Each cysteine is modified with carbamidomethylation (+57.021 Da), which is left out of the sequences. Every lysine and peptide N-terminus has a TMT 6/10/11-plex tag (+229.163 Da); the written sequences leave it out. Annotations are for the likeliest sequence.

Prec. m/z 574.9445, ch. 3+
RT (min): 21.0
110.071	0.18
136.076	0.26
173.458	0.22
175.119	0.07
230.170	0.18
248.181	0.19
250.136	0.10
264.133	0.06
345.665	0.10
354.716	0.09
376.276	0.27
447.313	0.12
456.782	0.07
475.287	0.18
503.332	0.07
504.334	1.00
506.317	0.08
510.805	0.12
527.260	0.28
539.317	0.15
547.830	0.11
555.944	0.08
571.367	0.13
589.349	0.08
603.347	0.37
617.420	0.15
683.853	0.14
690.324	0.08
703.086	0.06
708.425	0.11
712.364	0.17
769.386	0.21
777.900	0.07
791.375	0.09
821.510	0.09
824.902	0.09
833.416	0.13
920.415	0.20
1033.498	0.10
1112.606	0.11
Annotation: b2 (527.26) | immonium Y (136.08) | y7 (920.42) | immonium H (110.07) | cleaved tag (230.17) | b3(2+) (345.67) | y8 (1033.50) | y6 (791.38) | b3 (690.32) | y1 (175.12) | b2(2+) (264.13)
Best match: CHYIEDDCLLR, almost certain
Modified residues: only the fixed ones
Elemental formula: C70[13C]4H116N19[15N]O23S2
Monoisotopic mass: 1721.8068 Da
Intensity explained: 25%
Source protein: ATP synthase subunit s, mitochondrial (DMAC2L, Q99766)
Taxon: Homo sapiens
Stretches of unproven order: C1-H2, D6-L10

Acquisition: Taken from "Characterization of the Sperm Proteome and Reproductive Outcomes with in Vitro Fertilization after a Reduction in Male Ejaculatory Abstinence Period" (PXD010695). The origin of the sample is Homo sapiens. The sample: material: sperm from semen; clinical group: normal. Digestion: trypsin. Peptides were fragmented with HCD and the spectra were recorded on Orbitrap Fusion.